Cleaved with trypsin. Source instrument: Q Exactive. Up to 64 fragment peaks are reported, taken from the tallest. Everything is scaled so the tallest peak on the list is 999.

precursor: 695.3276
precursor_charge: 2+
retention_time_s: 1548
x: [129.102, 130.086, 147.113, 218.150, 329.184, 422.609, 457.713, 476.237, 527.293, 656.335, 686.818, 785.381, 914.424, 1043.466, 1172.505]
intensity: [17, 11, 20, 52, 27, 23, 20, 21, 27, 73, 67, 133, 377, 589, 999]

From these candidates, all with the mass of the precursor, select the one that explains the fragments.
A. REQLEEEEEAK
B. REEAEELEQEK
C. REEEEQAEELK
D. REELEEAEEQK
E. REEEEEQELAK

Which one? A, REQLEEEEEAK. b and y ions matched to peaks: 10 for A, 1 for B, 1 for C, 1 for D and 3 for E.

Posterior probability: 0.99
Assigned peaks:
- y1-H2O, 129.102
- y1-NH3, 130.086
- y1, 147.113
- y2, 218.150
- y3-H2O, 329.184
- b7²⁺, 457.713
- y4, 476.237
- b4, 527.293
- b5, 656.335
- prec-NH3²⁺, 686.818
- b6, 785.381
- b7, 914.424
- b8, 1043.466
- b9, 1172.505